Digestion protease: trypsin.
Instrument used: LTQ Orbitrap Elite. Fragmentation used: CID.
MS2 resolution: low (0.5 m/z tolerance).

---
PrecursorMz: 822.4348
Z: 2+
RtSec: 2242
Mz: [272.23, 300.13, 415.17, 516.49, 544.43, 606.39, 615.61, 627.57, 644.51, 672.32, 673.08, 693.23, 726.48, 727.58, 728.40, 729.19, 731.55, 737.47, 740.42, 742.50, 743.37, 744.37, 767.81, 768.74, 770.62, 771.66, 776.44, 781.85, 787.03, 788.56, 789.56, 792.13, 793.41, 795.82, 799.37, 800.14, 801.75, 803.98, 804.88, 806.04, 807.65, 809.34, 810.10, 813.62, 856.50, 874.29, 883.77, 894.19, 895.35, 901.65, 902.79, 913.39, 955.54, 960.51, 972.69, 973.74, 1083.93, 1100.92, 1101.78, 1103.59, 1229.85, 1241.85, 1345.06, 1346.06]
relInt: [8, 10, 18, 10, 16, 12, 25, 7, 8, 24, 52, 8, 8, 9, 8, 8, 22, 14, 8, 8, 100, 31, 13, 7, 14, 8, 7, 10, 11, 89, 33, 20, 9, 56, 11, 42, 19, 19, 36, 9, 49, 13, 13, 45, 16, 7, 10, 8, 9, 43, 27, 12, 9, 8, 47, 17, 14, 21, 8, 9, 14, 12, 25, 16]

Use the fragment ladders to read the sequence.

Precursor m/z 822.4348 at 2+ works out to 1642.855 Da neutral mass.

Beginning at water plus a proton (19.018), read the y ions from the C-terminus:
y? 516.49: +497.47 = a stretch of undetermined residues
y? 644.51: +128.02 = K/Q
y? 731.55: +87.04 = S
y? 788.56: +57.01 = G
y? 901.65: +113.09 = L/I
y? 972.69: +71.04 = A
y? 1100.92: +128.23 = K/Q
y? 1229.85: +128.93 = E
Difference between MH+ and the last y ion: 414.01 = a stretch of undetermined residues

The b ions, taken from the N-terminus, build up from a proton (1.007):
b2 300.13: +299.12 = a gap consistent with L/I + W
b3 415.17: +115.04 = D
b4 544.43: +129.26 = E
b5 672.32: +127.89 = K/Q
b6 743.37: +71.05 = A
b7 856.50: +113.13 = L/I
b8 913.39: +56.89 = G
b? 1241.85: +328.46 = a stretch of undetermined residues
Last b ion to MH+ minus water: 384.00 = a stretch of undetermined residues

Across the two ladders, b 1241.85 to the complement of y 516.49: 113.47 = L/I

Putting the steps together: [299.12 Da]DE(K/Q)ALGS(K/Q)L[384.00 Da]. This is not a full sequence. Read L as L or I.

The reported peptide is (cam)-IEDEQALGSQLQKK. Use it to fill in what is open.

- (cam)-IE: calculated 299.148, observed 299.12
- QKK: calculated 384.249, observed 384.00
Peptide mass: 1642.853 Da (calculated).

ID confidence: 0.90
Peak assignments: b6 at 743.37; y7 at 788.56; y12++ at 673.08; y9 at 972.69; parent-H2O++ at 813.62; y8 at 901.65; y7 iso1 at 789.56; b6 iso1 at 744.37; y8 iso1 at 902.79; y11++ at 615.61; b5 at 672.32; y6 at 731.55; y10 at 1100.92; b3 at 415.17; y9 iso1 at 973.74; b4 at 544.43; b7 at 856.50; y7-H2O at 770.62; y11 at 1229.85; y13++ at 737.47; b8 at 913.39; b11 at 1241.85; y4 at 516.49; b2 at 300.13; y7-H2O iso1 at 771.66; b6-NH3 at 726.48; y10 iso1 at 1101.78; y5 at 644.51; a2 at 272.23; y5-NH3 at 627.57